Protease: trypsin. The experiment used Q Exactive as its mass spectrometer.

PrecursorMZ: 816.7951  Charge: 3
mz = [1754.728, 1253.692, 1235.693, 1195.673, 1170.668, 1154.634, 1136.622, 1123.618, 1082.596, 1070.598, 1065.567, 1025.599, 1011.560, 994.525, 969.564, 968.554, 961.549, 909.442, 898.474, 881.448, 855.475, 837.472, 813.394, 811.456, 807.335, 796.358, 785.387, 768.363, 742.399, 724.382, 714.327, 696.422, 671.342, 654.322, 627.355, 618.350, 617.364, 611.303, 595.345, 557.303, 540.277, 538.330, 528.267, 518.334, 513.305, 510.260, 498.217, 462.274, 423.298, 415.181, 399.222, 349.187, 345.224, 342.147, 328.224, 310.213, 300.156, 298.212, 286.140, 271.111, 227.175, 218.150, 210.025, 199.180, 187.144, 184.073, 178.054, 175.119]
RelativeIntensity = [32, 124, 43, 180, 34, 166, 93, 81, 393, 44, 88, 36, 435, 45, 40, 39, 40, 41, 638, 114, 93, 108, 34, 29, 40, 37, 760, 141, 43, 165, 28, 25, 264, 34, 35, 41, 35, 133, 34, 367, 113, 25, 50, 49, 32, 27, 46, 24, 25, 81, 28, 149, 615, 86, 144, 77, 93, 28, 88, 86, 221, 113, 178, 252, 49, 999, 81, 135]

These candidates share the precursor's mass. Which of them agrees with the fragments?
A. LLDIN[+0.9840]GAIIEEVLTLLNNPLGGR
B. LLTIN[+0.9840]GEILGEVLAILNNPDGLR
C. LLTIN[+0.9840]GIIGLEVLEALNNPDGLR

Answer: B
Matched b and y ion counts: 3 for A, 17 for B and 8 for C.

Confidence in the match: 0.95
Fragment assignments:
- y1, 175.12
- y3, 345.22
- y5, 557.30
- y6, 671.34
- y7, 785.39
- y8, 898.47
- y9, 1011.56
- y10, 1082.60
- y11, 1195.67
- b2, 227.18
- b3, 328.22
- b7, 742.40
- b8, 855.48
- b9, 968.55
- b10, 1025.60
- b11, 1154.63
- b12, 1253.69
- y5-NH3, 540.28
- y6-NH3, 654.32
- y7-NH3, 768.36
- y8-NH3, 881.45
- y9-NH3, 994.53
- y10-NH3, 1065.57
- b3-H2O, 310.21
- b4-H2O, 423.30
- b5-H2O, 538.33
- b6-H2O, 595.35
- b7-H2O, 724.38
- b8-H2O, 837.47
- b11-H2O, 1136.62
- b12-H2O, 1235.69
- a2, 199.18
- internal-IN[+0.9840]G, 286.14
- internal-LAI, 298.21
- internal-GEI, 300.16
- internal-LGEV, 399.22
- internal-IN[+0.9840]GE, 415.18
- b9 isotope, 969.56